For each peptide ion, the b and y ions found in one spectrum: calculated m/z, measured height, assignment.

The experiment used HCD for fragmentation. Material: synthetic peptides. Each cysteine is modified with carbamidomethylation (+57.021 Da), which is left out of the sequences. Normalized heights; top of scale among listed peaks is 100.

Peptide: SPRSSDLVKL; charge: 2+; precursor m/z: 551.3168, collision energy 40
(132.102, 2) y1
(260.197, 18) y2
(315.646, 2) b6^2
(341.193, 2) b3
(428.225, 1) b4
(630.284, 100) b6
(743.368, 50) b7
(842.437, 20) b8

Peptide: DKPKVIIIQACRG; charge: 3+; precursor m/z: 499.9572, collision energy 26
(232.108, 3) y4^2
(232.140, 4) y2
(244.129, 14) b2
(296.137, 10) y5^2
(341.218, 8) b6^2
(352.679, 19) y6^2
(392.171, 17) y3
(397.760, 20) b7^2
(409.221, 2) y7^2
(454.302, 12) b8^2
(463.208, 66) y4
(469.277, 2) b4
(518.332, 6) b9^2
(553.850, 2) b10^2
(568.345, 5) b5
(579.345, 2) y10^2
(591.267, 100) y5
(627.871, 52) y11^2
(681.429, 16) b6
(704.351, 43) y6
(794.513, 38) b7
(817.435, 9) y7
(907.598, 9) b8
(930.519, 3) y8
(1029.587, 3) y9

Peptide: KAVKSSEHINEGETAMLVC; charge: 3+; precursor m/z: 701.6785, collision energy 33
(179.048, 100) y1
(200.139, 2) b2
(278.117, 21) y2
(299.208, 3) b3
(427.303, 2) b4
(547.801, 1) b10^2
(612.323, 3) b11^2
(640.833, 1) b12^2
(705.355, 7) b13^2
(755.878, 7) b14^2
(791.397, 31) b15^2
(856.917, 19) b16^2
(867.468, 2) b8
(913.459, 8) b17^2
(962.993, 1) b18^2
(980.552, 2) b9

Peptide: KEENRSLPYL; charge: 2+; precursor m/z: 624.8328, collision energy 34
(132.102, 11) y1
(258.145, 5) b2
(295.165, 33) y2
(372.685, 4) b6^2
(387.187, 4) b3
(392.218, 64) y3
(429.227, 27) b7^2
(477.754, 58) b8^2
(501.230, 1) b4
(505.302, 3) y4
(559.285, 30) b9^2
(657.331, 7) b5
(744.363, 21) b6
(748.435, 4) y6
(857.448, 100) b7
(862.478, 23) y7
(954.500, 1) b8
(991.521, 58) y8
(1117.564, 11) b9
(1120.563, 75) y9

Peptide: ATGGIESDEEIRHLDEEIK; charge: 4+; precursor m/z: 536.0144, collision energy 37
(147.113, 85) y1
(173.092, 70) b2
(230.114, 3) b3
(260.197, 86) y2
(287.135, 8) b4
(389.239, 15) y3
(518.282, 44) y4
(520.280, 15) y8^2
(576.822, 16) y9^2
(581.279, 4) y14^3
(633.309, 23) y5
(641.344, 22) y10^2
(705.865, 41) y11^2
(754.871, 8) b14^2
(763.378, 34) y12^2
(806.894, 99) y13^2
(812.384, 4) b15^2
(871.416, 100) y14^2
(883.452, 8) y7
(927.958, 3) y15^2
(984.979, 5) y17^2
(1039.553, 4) y8

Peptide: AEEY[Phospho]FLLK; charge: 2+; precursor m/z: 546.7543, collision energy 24
(147.113, 12) y1
(201.087, 58) b2
(260.197, 10) y2
(330.130, 6) b3
(373.281, 4) y3
(446.714, 7) y6^2
(511.236, 13) y7^2
(520.349, 7) y4
(573.159, 4) b4
(720.228, 3) b5
(763.379, 25) y5
(833.312, 6) b6
(892.422, 100) y6
(946.396, 3) b7
(1021.464, 2) y7

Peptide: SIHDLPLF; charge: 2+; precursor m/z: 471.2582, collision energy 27
(166.086, 100) y1
(201.123, 2) b2
(279.170, 4) y2
(332.177, 29) b6^2
(338.182, 3) b3
(376.223, 2) y3
(388.719, 1) b7^2
(453.209, 11) b4
(566.293, 34) b5
(663.346, 15) b6
(776.430, 24) b7

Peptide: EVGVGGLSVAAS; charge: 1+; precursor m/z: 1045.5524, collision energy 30
(229.118, 22) b2
(286.140, 57) b3
(385.208, 41) b4
(434.225, 16) y5
(499.251, 49) b6
(612.335, 100) b7
(699.367, 67) b8
(798.436, 31) b9
(869.473, 35) b10

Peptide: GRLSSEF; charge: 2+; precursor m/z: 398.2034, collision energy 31
(166.086, 100) y1
(214.130, 13) b2
(414.246, 17) b4
(501.278, 35) b5
(630.321, 68) b6

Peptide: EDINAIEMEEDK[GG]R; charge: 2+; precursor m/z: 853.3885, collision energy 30
(175.119, 6) y1
(245.077, 22) b2
(358.161, 7) b3
(417.257, 32) y2
(472.204, 8) b4
(532.284, 8) y3
(543.241, 31) b5
(582.272, 2) y8^2
(617.790, 2) y9^2
(656.325, 3) b6
(661.326, 13) y4
(674.812, 3) y10^2
(731.354, 2) y11^2
(790.369, 25) y5
(921.409, 46) y6
(1050.452, 100) y7
(1163.536, 58) y8
(1234.573, 27) y9
(1348.616, 18) y10
(1461.700, 2) y11

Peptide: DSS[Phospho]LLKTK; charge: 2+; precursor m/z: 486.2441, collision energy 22
(147.113, 33) y1
(203.066, 49) b2
(248.160, 100) y2
(370.065, 22) b3
(376.255, 99) y3
(385.215, 53) y6^2
(483.149, 18) b4
(489.340, 83) y4
(596.233, 39) b5
(602.424, 87) y5
(724.328, 7) b6
(769.422, 54) y6
(825.375, 19) b7

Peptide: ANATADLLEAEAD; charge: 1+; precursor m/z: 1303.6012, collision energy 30
(186.087, 22) b2
(257.124, 53) b3
(358.172, 31) b4
(429.209, 28) b5
(544.236, 85) b6
(657.320, 100) b7
(770.404, 63) b8
(970.484, 25) b10